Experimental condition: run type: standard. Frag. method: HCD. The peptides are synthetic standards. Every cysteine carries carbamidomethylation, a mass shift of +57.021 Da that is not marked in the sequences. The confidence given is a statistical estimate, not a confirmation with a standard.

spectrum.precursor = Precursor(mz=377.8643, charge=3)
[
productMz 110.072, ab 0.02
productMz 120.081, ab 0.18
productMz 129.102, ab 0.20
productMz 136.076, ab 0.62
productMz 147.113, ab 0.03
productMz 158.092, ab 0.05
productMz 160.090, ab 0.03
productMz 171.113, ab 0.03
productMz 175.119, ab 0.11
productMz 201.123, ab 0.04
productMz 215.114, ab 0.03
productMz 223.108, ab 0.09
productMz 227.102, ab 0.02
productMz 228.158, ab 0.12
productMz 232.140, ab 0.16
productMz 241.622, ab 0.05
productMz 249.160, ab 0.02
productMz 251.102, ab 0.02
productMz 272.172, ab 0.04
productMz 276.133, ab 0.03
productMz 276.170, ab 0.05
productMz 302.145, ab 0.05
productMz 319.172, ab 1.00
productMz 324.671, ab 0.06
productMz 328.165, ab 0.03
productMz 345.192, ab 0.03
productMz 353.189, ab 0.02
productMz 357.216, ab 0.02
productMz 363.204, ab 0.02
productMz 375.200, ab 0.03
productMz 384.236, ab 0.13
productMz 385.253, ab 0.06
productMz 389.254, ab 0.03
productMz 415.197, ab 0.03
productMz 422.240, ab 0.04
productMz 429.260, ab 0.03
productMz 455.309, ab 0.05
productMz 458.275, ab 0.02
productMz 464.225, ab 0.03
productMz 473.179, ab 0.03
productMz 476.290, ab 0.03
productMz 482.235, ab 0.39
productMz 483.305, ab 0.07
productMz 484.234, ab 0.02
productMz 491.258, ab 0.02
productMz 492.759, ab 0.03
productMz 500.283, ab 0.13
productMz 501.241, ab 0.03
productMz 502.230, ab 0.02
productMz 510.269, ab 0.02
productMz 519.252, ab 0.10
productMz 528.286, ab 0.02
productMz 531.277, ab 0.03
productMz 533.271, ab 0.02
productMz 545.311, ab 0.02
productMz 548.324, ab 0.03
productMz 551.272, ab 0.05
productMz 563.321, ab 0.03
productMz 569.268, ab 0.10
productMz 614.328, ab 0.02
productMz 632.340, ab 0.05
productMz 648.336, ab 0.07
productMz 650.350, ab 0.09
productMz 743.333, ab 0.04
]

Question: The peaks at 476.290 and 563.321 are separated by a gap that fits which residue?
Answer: The separation is 87.031, consistent with serine (S) at residue mass 87.032.

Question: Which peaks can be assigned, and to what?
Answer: 175.119 (y1 +R), 232.140 (y2 +G), 319.172 (y3 +S), 160.090 (y3++), 482.235 (y4 +Y), 241.622 (y4++), 569.268 (y5 +S), 743.333 (y7 +SS), 492.759 (y9++ +KI), 276.170 (b2 +FK), 389.254 (b3 +I), 476.290 (b4 +S), 563.321 (b5 +S), 650.350 (b6 +S), 158.092 (y1-NH3), 215.114 (y2-NH3), 302.145 (y3-NH3), 464.225 (y4-H2O), 276.133 (y5-H2O++), 458.275 (b4-H2O), 545.311 (b5-H2O), 632.340 (b6-H2O), 201.123 (internal IS), 223.108 (internal SY-CO), 251.102 (internal SY), 120.081 (imm F), 136.076 (imm Y)

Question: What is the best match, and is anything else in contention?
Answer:
#1 FKISSSYSGR: 99%